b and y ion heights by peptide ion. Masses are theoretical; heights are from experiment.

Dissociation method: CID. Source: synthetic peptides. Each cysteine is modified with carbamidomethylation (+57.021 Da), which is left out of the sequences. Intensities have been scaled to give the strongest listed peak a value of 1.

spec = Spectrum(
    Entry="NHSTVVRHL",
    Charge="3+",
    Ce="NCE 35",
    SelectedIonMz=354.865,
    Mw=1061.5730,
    productMz=[132.102,213.135,252.109,262.669,269.161,270.132,312.203,339.141,397.717,406.243,425.262,440.189,466.246,524.330,539.257,623.399,638.326,724.446,794.427],
    rel_int=[0.14,0.01,0.30,0.11,0.04,0.02,0.07,0.09,0.04,0.68,0.19,0.16,1.00,0.35,0.08,0.02,0.01,0.01,0.02],
    ion=["y1","y3^2","b2","y4^2","y2","b5^2","y5^2","b3","b7^2","y7^2","y3","b4","b8^2","y4","b5","y5","b6","y6","b7"]
)

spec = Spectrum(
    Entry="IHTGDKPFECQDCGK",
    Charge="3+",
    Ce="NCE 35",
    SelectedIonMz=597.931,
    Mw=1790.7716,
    productMz=[176.603,204.134,205.113,240.100,251.150,304.129,326.674,352.198,364.165,375.201,384.144,409.219,448.665,448.735,479.192,513.256,522.200,524.246,570.726,593.271,607.250,634.774,652.341,657.301,692.287,714.814,720.798,749.394,767.281,771.322,794.830,823.340,839.851,896.324,896.462,1025.505,1043.392,1140.445,1268.540,1313.594,1383.567],
    rel_int=[0.01,0.01,0.01,0.01,0.34,0.01,0.01,0.03,0.20,0.01,0.01,0.01,0.01,0.01,0.01,0.01,0.01,0.01,0.07,0.01,0.01,0.09,0.01,0.01,0.01,0.10,0.26,0.01,0.06,1.00,0.01,0.05,0.02,0.03,0.03,0.01,0.01,0.07,0.01,0.01,0.01],
    ion=["b3^2","y2","b4^2","y4^2","b2","y5^2","b6^2","b3","y3","b7^2","y6^2","b4","y7^2","b8^2","y4","b9^2","y8^2","b5","y9^2","b10^2","y5","y10^2","b6","b11^2","y11^2","b12^2","y12^2","b7","y6","y13^2","b13^2","b14^2","y14^2","y7","b8","b9","y8","y9","y10","b11","y11"]
)

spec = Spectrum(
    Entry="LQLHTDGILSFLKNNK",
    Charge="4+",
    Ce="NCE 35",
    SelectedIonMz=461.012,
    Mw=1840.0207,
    productMz=[131.081,147.113,188.103,242.150,246.650,252.150,255.154,261.156,284.164,297.174,308.692,321.859,354.687,355.234,359.554,375.199,378.561,382.227,383.198,416.903,425.743,439.740,450.586,482.285,489.617,492.293,496.272,496.282,503.294,533.967,538.827,539.798,565.646,567.338,576.653,613.332,616.378,624.851,675.375,708.367,763.446,765.389,800.446,850.478,878.473,963.562,991.557,1076.646,1078.589,1133.668,1225.658],
    rel_int=[0.01,0.01,0.01,0.12,0.01,0.01,0.01,0.01,0.01,0.01,0.01,0.01,0.01,0.02,0.01,0.01,0.01,0.01,0.01,0.02,0.03,0.02,0.04,0.07,0.01,0.02,0.09,0.09,0.02,1.00,0.01,0.01,0.07,0.13,0.19,0.01,0.02,0.05,0.12,0.01,0.01,0.01,0.01,0.01,0.01,0.01,0.01,0.01,0.01,0.01,0.01],
    ion=["y2^2","y1","y3^2","b2","b4^2","y4^2","y6^3","y2","y7^3","b5^2","y5^2","y8^3","b6^2","b3","y9^3","y3","y10^3","y6^2","b7^2","y11^3","y7^2","b8^2","y12^3","y8^2","b13^3","b4","y13^3","b9^2","y4","y14^3","y9^2","b10^2","b15^3","y10^2","y15^3","b11^2","y5","y11^2","y12^2","b6","y6","b7","y14^2","y7","b8","y8","b9","y9","b10","y10","b11"]
)

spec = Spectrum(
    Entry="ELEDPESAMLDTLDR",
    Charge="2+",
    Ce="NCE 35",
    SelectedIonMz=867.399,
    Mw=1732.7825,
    productMz=[243.134,290.146,372.177,403.230,487.203,504.278,584.256,619.305,624.300,681.814,713.299,732.389,746.335,800.331,802.877,863.429,871.368,934.466,1002.408,1021.498,1115.493,1150.541,1230.519,1247.594,1331.567,1362.621,1444.651,1491.663,1559.678,1604.747],
    rel_int=[0.01,0.02,0.03,0.05,0.12,0.36,0.01,0.50,0.40,0.07,0.09,0.47,0.19,0.12,0.04,0.01,0.01,0.29,0.16,0.38,0.18,0.07,0.11,1.00,0.04,0.24,0.04,0.06,0.02,0.01],
    ion=["b2","y2","b3","y3","b4","y4","b5","y5","y11^2","y12^2","b6","y6","y13^2","b7","y14^2","y7","b8","y8","b9","y9","b10","y10","b11","y11","b12","y12","b13","y13","b14","y14"]
)

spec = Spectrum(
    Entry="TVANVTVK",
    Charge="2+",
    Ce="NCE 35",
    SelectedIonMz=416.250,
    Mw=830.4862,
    productMz=[147.113,201.123,246.181,272.160,316.192,347.229,365.727,386.203,446.297,485.272,560.340,586.320,631.377,685.388,730.446],
    rel_int=[0.01,0.27,0.01,0.02,0.01,0.01,0.01,0.01,0.01,0.01,0.03,0.01,1.00,0.01,0.01],
    ion=["y1","b2","y2","b3","y6^2","y3","y7^2","b4","y4","b5","y5","b6","y6","b7","y7"]
)

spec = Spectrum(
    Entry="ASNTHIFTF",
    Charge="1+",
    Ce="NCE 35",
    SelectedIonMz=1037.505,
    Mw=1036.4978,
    productMz=[511.226,624.310,664.345,765.393,771.378,872.426,879.436,966.468],
    rel_int=[0.25,1.00,0.11,0.02,0.65,0.66,0.01,0.01],
    ion=["b5","b6","y5","y6","b7","b8","y7","y8"]
)

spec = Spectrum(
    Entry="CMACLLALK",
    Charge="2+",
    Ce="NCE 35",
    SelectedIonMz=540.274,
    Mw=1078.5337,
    productMz=[260.197,279.205,292.078,331.234,359.220,363.116,394.739,444.318,460.259,523.146,557.402,636.230,717.433,749.314,788.470,820.351,919.510,933.435],
    rel_int=[0.06,0.01,0.16,0.18,0.01,0.18,0.02,0.11,0.01,0.10,0.11,0.04,0.30,0.09,1.00,0.09,0.04,0.11],
    ion=["y2","y5^2","b2","y3","y6^2","b3","y7^2","y4","y8^2","b4","y5","b5","y6","b6","y7","b7","y8","b8"]
)

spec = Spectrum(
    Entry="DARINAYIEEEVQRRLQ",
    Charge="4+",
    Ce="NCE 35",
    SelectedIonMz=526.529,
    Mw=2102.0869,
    productMz=[147.076,172.090,187.071,191.459,228.632,234.145,260.160,267.168,285.653,286.685,310.182,321.172,343.172,353.196,416.262,456.257,511.939,549.953,563.285,570.299,572.363,587.648,588.288,593.812,615.318,639.682,641.337,650.354,652.810,653.013,663.361,700.421,702.344,731.886,766.373,767.405,799.490,804.400,824.426,844.424,880.968,917.484,922.474,928.532,979.016,1046.526,1175.569,1186.617,1304.612],
    rel_int=[0.01,0.01,0.01,0.01,0.01,0.01,0.01,0.01,0.01,0.01,0.01,0.05,0.01,0.01,0.01,0.02,0.05,0.01,0.01,0.04,0.01,0.01,0.02,0.90,0.02,0.05,0.30,1.00,0.05,0.05,0.01,0.01,0.01,0.22,0.01,0.05,0.01,0.24,0.01,0.01,0.01,0.02,0.01,0.01,0.01,0.01,0.01,0.01,0.01],
    ion=["y1","b3^2","b2","y4^3","b4^2","y5^3","y2","y6^3","b5^2","y4^2","y7^3","b6^2","b3","y8^3","y3","b4","y12^3","y13^3","b14^3","b5","y4","y14^3","b10^2","y9^2","b15^3","y15^3","b6","y10^2","b11^2","b16^3","y16^3","y5","b12^2","y11^2","b13^2","y12^2","y6","b7","y13^2","b14^2","y14^2","b8","b15^2","y7","b16^2","b9","b10","y9","b11"]
)

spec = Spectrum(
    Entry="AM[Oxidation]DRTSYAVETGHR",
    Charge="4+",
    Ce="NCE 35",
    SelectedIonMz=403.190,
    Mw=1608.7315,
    productMz=[156.593,157.421,175.119,185.103,219.080,233.458,235.627,245.608,257.137,296.131,300.148,311.491,312.178,334.107,339.647,349.683,369.199,374.184,385.201,421.179,426.218,456.698,464.560,466.733,470.247,479.214,490.208,506.232,510.249,513.572,560.773,570.753,591.255,599.290,621.277,638.823,649.788,678.288,696.337,698.358,718.317,769.395,841.351,912.388,932.458,1011.456],
    rel_int=[0.03,0.02,0.08,0.04,0.05,0.02,0.21,0.02,0.01,0.02,0.05,0.09,0.10,0.03,0.13,0.20,0.24,0.04,0.69,0.11,0.08,0.18,1.00,0.29,0.31,0.03,0.08,0.10,0.10,0.47,0.02,0.04,0.03,0.16,0.01,0.01,0.01,0.05,0.01,0.03,0.01,0.01,0.04,0.07,0.01,0.01],
    ion=["y2^2","y4^3","y1","y3^2","b2","y6^3","y4^2","b4^2","y7^3","b5^2","y5^2","y8^3","y2","b3","b6^2","y6^2","y3","y10^3","y7^2","b7^2","y11^3","b8^2","y12^3","y8^2","y4","b13^3","b4","b9^2","y9^2","y13^3","y10^2","b10^2","b5","y5","b11^2","y11^2","b12^2","b6","y12^2","y6","b13^2","y7","b7","b8","y8","b9"]
)

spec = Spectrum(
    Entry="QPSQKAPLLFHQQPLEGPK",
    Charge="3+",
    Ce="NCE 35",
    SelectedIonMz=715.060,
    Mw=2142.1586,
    productMz=[226.119,244.166,272.160,285.156,301.187,313.151,369.201,384.716,430.230,441.209,448.745,482.285,517.275,543.314,555.819,569.304,590.809,624.348,640.341,640.366,647.351,688.378,703.893,737.394,768.425,787.938,800.933,850.478,851.986,857.475,896.484,950.507,959.531,963.562,999.034,1008.057,1033.542,1180.611,1247.690,1293.695],
    rel_int=[0.04,0.05,0.03,0.03,0.13,0.04,0.05,0.02,0.05,0.01,0.01,0.01,0.31,0.04,0.02,0.08,0.16,0.09,0.62,0.62,0.12,0.09,1.00,0.01,0.24,0.42,0.01,0.05,0.07,0.03,0.21,0.12,0.30,0.01,0.14,0.16,0.13,0.02,0.01,0.01],
    ion=["b2","y2","y5^2","b5^2","y3","b3","b7^2","y7^2","y4","b4","y8^2","b9^2","y9^2","y5","b10^2","b5","y10^2","b11^2","b6","y6","y11^2","b12^2","y12^2","b7","y7","y14^2","b14^2","b8","y15^2","b15^2","y8","b17^2","y17^2","b9","b18^2","y18^2","y9","y10","b11","y11"]
)

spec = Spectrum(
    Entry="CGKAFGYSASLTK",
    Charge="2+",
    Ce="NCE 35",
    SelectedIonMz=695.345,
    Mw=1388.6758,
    productMz=[218.059,248.160,311.144,346.154,361.245,385.208,417.191,436.192,448.277,487.253,515.227,519.314,522.772,571.769,586.819,606.346,615.330,621.281,622.292,769.409,784.345,826.430,871.377,942.414,973.499,1029.446,1044.536,1142.530,1172.631,1229.652,1243.578],
    rel_int=[0.01,0.37,0.03,0.01,0.01,0.01,0.05,0.01,0.01,0.01,0.04,0.01,0.01,0.11,0.37,0.01,0.02,0.04,0.59,0.03,0.01,0.04,0.02,0.04,0.01,0.02,0.03,0.79,0.02,0.01,1.00],
    ion=["b2","y2","b6^2","b3","y3","y7^2","b4","b8^2","y4","y9^2","b10^2","y5","y10^2","b11^2","y11^2","y6","y12^2","b6","b12^2","y7","b7","y8","b8","b9","y9","b10","y10","b11","y11","y12","b12"]
)

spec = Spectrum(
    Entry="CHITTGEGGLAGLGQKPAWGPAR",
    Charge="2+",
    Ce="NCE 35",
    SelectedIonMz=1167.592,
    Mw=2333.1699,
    productMz=[400.230,411.181,512.229,549.256,577.767,586.310,613.276,619.344,634.309,670.298,754.399,768.426,790.896,799.340,832.947,839.422,856.362,861.458,882.494,911.982,962.505,996.491,1010.553,1026.467,1045.018,1067.574,1080.536,1087.577,1097.504,1154.526,1180.659,1237.680,1267.610,1308.717,1324.631,1421.801,1452.690,1478.823,1535.844,1580.785,1664.887,1677.838,1721.908,1748.875,1822.956,1924.004,1934.954],
    rel_int=[0.17,0.10,0.01,0.06,0.05,0.08,0.09,0.02,0.04,0.09,1.00,0.12,0.03,0.10,0.04,0.02,0.15,0.03,0.32,0.11,0.40,0.13,0.28,0.41,0.09,0.61,0.16,0.08,0.43,0.05,0.02,0.72,0.34,0.39,0.08,0.12,0.18,0.29,0.51,0.31,0.04,0.07,0.17,0.10,0.18,0.19,0.20],
    ion=["y4","b3","b4","b11^2","b12^2","y5","b5","y12^2","b13^2","b6","y7","y16^2","b16^2","b7","y17^2","b17^2","b8","y18^2","y8","y19^2","y20^2","b20^2","y9","b10","b21^2","y10","b22^2","y22^2","b11","b12","y11","y12","b13","y13","b14","y14","b15","y15","y16","b16","y17","b17","y18","b18","y19","y20","b19"]
)